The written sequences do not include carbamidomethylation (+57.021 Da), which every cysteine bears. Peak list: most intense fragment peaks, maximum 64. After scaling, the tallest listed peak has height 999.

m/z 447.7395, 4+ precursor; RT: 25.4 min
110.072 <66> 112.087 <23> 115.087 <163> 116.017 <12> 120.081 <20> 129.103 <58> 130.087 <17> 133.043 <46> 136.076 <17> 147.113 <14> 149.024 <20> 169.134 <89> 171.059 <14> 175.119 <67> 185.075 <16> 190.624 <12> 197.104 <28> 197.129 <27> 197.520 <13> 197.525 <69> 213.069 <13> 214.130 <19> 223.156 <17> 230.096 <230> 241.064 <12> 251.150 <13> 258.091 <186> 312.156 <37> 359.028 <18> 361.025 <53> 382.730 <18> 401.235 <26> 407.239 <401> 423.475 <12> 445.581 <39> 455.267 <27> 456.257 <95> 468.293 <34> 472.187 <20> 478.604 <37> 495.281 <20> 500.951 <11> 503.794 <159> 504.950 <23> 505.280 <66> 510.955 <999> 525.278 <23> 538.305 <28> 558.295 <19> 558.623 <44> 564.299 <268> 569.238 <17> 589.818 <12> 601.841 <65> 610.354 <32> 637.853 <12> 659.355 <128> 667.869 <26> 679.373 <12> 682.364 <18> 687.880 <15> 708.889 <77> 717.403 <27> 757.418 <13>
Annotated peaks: 112.087 -> Imm-R-NH3; 133.043 -> Imm-C(cam); 169.134 -> PV-CO internal; 175.119 -> y1; 197.129 -> PV internal; 214.130 -> GR internal; 230.096 -> a2; 258.091 -> b2; 312.156 -> PVD internal; 407.239 -> y11^3; 423.475 -> y15^4; 445.581 -> y12^3; 455.267 -> y8^2; 456.257 -> y4; 472.187 -> CPVD internal; 478.604 -> y13^3; 495.281 -> y9-NH3^2; 503.794 -> y9^2; 510.955 -> y14^3; 525.278 -> PVDGR internal; 564.299 -> y15^3; 569.238 -> b5; 601.841 -> y11-NH3^2; 610.354 -> y11^2; 659.355 -> y12-NH3^2; 667.869 -> y12^2; 682.364 -> y6-NH3; 708.889 -> y13-NH3^2; 717.403 -> y13^2; 757.418 -> y14-NH3^2
Candidate sequences: {"PCPVDGRPPISRPPSR": "99%"}
Share of listed intensity explained: 77%
Cleavages seen: 9 of 15
Taxon: Homo sapiens
Observed mass: 1786.929 Da

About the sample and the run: This one is from Homo sapiens. Conditions of this sample: strain: HEK293; material: cells; fraction: 04. Proteins were digested with trypsin. These are HCD spectra.